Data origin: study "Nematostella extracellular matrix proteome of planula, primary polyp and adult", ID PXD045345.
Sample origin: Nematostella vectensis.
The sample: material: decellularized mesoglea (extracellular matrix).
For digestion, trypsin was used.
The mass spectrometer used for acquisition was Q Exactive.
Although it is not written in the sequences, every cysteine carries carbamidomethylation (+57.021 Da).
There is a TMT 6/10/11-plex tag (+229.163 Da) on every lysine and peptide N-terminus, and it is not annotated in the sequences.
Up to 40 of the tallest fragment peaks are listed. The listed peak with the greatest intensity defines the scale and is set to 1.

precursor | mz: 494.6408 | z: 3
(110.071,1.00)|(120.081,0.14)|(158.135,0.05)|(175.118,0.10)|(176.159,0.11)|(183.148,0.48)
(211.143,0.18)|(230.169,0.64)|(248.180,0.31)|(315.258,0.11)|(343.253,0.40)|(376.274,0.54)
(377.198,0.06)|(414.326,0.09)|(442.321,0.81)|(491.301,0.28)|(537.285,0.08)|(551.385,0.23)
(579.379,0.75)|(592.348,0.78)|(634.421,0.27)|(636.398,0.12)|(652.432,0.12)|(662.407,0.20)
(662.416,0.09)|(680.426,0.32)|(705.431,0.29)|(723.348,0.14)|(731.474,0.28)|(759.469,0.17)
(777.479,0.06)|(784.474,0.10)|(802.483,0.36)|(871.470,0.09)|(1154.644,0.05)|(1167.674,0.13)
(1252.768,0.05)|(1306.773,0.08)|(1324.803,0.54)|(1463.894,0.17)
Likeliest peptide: LVHTPLTDK
Chance of being right: 0.99
PTMs: only the fixed ones | Calculated monoisotopic mass: 1480.9019 Da | Share of listed intensity explained: 72% | Protein: Cytoplasmic dynein 2 heavy chain 1 (NEMVEDRAFT_v1g244113, A7SBE7) | Position in protein: 1669-1677 | Measured neutral mass: 1480.901 Da | Residues whose order the peaks leave open: none
Assigned peaks: imm. H 110.071; internal PL-CO 183.148; internal PL 211.143; intact tag 230.169; a1 315.258; b1 343.253; y1 376.274; a2 414.326; b2 442.321; y2 491.301; a3 551.385; b3 579.379; y3 592.348; a4 652.432; b4-H2O 662.416; b4 680.426; y4 705.431; b5-H2O 759.469; b5 777.479; y5-H2O 784.474; y5 802.483